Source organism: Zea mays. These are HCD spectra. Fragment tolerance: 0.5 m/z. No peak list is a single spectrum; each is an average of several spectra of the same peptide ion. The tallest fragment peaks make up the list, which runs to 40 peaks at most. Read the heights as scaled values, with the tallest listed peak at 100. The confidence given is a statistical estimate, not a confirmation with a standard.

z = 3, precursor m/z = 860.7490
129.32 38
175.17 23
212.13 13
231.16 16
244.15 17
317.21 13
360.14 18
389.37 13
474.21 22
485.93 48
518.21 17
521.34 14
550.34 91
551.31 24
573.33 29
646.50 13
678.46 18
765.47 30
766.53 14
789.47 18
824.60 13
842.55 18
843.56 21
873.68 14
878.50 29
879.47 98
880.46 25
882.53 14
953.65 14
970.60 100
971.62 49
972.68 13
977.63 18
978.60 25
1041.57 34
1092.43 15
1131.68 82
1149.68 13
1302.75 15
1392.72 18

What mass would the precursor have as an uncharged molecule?
The value is 2579.225 Da, the product of (m/z − 1.00728) and 3.

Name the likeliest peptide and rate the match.
KYGQDATNVGDEGGFAPNIQENKK
Match probability: 0.99

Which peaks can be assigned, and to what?
- y8, 970.60
- b11-H2O, 1131.68
- y8 isotope, 971.62
- y8^2, 485.93
- y1-H2O, 129.32
- y9, 1041.57
- b8, 878.50
- b3^2, 175.17
- b14, 1392.72
- b9, 977.63
- y4 or b10^2, 518.21
- y12, 1302.75
- y9^2, 521.34
- y7, 873.68
- y8-NH3, 953.65
- y3, 389.37
- y5, 646.50
- b11, 1149.68

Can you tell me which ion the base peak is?
m/z 970.60, ion y8, the last 8 residues (PNIQENKK), charge 1+.

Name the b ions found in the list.
b3, b8, b9, b11 and b14.

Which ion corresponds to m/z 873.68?
That peak, m/z 873.68, is y7: the last 7 residues (NIQENKK), charge 1+.

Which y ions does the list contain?
y3, y5, y7, y8, y9 and y12.